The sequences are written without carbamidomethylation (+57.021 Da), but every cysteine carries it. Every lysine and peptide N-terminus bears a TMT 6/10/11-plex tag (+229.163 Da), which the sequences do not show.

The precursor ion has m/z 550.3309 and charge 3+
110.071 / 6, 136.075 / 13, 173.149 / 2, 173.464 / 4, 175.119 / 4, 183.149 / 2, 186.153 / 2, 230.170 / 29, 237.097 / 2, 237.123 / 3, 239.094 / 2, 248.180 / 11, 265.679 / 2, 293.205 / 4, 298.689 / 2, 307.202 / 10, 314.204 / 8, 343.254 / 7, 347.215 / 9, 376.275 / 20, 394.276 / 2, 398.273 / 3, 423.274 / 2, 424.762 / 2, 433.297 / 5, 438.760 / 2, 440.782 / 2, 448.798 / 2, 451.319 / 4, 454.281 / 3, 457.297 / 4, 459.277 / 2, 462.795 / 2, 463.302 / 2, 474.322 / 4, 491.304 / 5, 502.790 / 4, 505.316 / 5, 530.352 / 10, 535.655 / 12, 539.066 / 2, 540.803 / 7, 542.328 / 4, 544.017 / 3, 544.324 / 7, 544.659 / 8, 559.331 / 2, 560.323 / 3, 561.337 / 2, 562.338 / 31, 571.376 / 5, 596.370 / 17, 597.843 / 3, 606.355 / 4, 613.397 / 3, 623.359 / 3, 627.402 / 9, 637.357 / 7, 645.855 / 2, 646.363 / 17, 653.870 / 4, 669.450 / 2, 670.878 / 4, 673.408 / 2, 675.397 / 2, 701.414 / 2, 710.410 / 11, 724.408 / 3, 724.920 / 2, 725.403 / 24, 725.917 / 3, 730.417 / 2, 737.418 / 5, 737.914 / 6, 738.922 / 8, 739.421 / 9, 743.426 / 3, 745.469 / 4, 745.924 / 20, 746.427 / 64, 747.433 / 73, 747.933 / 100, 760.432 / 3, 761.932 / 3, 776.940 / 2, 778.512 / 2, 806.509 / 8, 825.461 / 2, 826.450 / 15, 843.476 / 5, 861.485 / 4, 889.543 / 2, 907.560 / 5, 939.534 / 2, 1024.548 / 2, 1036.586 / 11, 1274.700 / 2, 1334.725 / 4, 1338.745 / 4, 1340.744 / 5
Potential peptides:
- LNRPLTYGEK | secure
Calculated monoisotopic mass: 1647.9714 Da; Precursor mass error: -0.3 ppm; Bond coverage: 9 of 9; Order taken from the database: none
Assigned peaks: y3 562.338; cleaved tag 230.170; y4 725.403; y1 376.275; b3-NH3 596.370; y5 826.450; immonium Y 136.075; y7 1036.586; b3 2+ 307.202; b4-NH3 2+ 347.215; precursor-NH3 3+ 544.659; b5-NH3 806.509; b9 2+ 637.357; b1 343.254; b7 2+ 544.324; b6-NH3 907.560; y2 505.316; y9 2+ 653.870; b2 457.297; b3 613.397; b6-NH3 2+ 454.281; b6 2+ 462.795; b3-NH3 2+ 298.689; y6 939.534

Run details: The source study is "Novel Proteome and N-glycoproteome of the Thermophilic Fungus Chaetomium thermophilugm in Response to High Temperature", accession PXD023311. The biological material was derived from Thermochaetoides thermophila. Conditions of this sample: strain: CGMCC 3.17990; material: mycelium; medium: CCM medium; time: 3 days growth; temperature: 30, 50 and 55 °C mixed in one TMT set; fraction: 17. Digestion enzyme: trypsin. Precursors were fragmented using HCD; instrument: Q Exactive Plus.